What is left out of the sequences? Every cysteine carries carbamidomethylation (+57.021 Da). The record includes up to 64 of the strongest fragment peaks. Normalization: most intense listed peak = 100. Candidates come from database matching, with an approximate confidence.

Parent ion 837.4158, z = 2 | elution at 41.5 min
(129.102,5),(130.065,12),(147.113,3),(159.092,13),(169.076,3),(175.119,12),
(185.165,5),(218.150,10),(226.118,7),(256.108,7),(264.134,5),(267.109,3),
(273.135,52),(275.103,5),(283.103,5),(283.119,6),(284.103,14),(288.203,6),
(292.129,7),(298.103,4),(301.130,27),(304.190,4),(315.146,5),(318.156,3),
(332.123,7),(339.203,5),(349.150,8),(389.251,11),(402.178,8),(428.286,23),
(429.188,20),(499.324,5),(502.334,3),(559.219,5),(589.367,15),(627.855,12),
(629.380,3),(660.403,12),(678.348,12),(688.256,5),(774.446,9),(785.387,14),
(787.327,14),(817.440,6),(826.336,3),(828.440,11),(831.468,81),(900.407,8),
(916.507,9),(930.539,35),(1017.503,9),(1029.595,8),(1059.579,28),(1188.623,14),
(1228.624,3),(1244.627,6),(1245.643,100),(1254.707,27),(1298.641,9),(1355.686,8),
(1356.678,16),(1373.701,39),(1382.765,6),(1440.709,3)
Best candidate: NWQGEEVGNASLTLR (near certain, 99%)
Modifications: none; Formula: C71H112N22O25; Monoisotopic mass: 1672.8169 Da; Explained intensity: 65%; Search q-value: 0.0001; Organism: Synechocystis sp.; Observed mass: 1672.817 Da; Residues the ladder does not order: N1-W2
Ions assigned: 175.119 = y1, 288.203 = y2, 389.251 = y3, 502.334 = y4, 589.367 = y5, 660.403 = y6, 774.446 = y7, 831.468 = y8, 930.539 = y9, 1059.579 = y10, 1188.623 = y11, 1245.643 = y12, 1373.701 = y13, 301.130 = b2, 429.188 = b3, 1228.624 = y12-NH3, 1355.686 = y13-H2O, 1356.678 = y13-NH3, 678.348 = y13-H2O++, 283.119 = b2-H2O, 284.103 = b2-NH3, 826.336 = b7-NH3, 273.135 = a2, 315.146 = internal WQ, 159.092 = W immonium
Further peaks fit a co-eluting peptide: QYGAPQIVNDGITVAK, charge 2, m/z 837.45; its peaks: 147.113 = y1, 218.150 = y2, 292.129 = b2, 349.150 = b3, 817.440 = y8, 916.507 = y9, 1029.595 = y10, 1254.707 = y12, 1382.765 = y14

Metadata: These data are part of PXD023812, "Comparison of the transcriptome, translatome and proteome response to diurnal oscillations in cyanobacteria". Taxonomy: Synechocystis sp. PCC 6803 substr. GT-I. The sample: strain: PCC 6803 substrain GT-I; material: cells; medium: BG-11; setting: turbidostat photobioreactor, artificial day-night light regime, 7% CO2. The protease used was trypsin. Instrument and fragmentation method: Q Exactive HF, HCD.